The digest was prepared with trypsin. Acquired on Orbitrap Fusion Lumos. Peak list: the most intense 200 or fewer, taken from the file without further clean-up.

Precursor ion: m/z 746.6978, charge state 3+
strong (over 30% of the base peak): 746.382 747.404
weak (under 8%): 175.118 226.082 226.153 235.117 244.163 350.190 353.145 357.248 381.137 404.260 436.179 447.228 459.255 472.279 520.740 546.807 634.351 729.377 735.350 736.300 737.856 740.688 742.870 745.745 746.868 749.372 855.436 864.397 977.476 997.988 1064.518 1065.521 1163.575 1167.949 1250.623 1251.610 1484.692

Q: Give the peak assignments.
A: 404.260 y3 +TRK | 634.351 y5 +TE | 749.372 y6 +D | 864.397 y7 +N[Deamidated] | 977.476 y8 +L | 1064.518 y9 +S | 1163.575 y10 +V | 1250.623 y11 +S | 1484.692 y13 +PH | 742.870 y13^2+ | 855.436 y15^2+ +PK | 997.988 y18^2+ +GPM | 226.082 b2-H2O | 381.137 b4-NH3 | 740.688 parent-H2O^3+ | 226.153 internal PK | 235.117 internal PH | 1065.521 y9 13C

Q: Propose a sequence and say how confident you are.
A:
* QDGPMPKPHSVSLN[Deamidated]DTETRK: almost certain

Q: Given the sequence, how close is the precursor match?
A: Compared with the calculated m/z (746.6988), the error amounts to -1.4 ppm.

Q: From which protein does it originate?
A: Vesicle-associated membrane protein-associated protein A (VAPA, Q9P0L0), residues 155 to 174.